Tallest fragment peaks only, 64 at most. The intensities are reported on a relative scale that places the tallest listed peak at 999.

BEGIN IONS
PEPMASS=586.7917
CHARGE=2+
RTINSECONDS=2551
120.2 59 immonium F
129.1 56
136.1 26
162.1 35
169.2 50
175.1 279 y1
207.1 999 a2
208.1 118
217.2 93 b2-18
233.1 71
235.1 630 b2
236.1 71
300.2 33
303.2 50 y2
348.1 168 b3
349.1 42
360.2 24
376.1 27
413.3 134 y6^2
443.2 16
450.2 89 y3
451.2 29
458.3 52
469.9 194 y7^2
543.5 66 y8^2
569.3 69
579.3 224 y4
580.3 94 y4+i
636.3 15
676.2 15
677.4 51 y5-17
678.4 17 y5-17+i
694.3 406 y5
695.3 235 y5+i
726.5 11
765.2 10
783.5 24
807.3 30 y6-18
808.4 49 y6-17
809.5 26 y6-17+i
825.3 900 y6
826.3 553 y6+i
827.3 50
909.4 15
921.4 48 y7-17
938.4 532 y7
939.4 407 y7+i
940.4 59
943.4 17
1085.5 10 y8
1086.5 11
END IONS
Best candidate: SFIMDEFKR (confident, 99%)
Mods: none | Calculated mass: 1171.5696 Da | Explained intensity: 87% | Cleavages seen: 8 of 8 | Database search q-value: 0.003 | Precursor neutral mass: 1171.569 Da | Cleavage: one end was not made by the enzyme

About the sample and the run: Taxon: Xenopus laevis. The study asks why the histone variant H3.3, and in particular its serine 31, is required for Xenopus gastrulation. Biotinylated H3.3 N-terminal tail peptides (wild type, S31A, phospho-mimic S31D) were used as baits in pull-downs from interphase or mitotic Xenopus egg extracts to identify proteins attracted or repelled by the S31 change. Recorded for this sample: material: egg extract; extract: biotinylated H3.3 N-terminal tail peptide pull-down, streptavidin beads. The protease here was trypsin. These are HCD spectra acquired on Orbitrap Fusion. Low-resolution MS/MS; allow 0.5 m/z on fragment masses.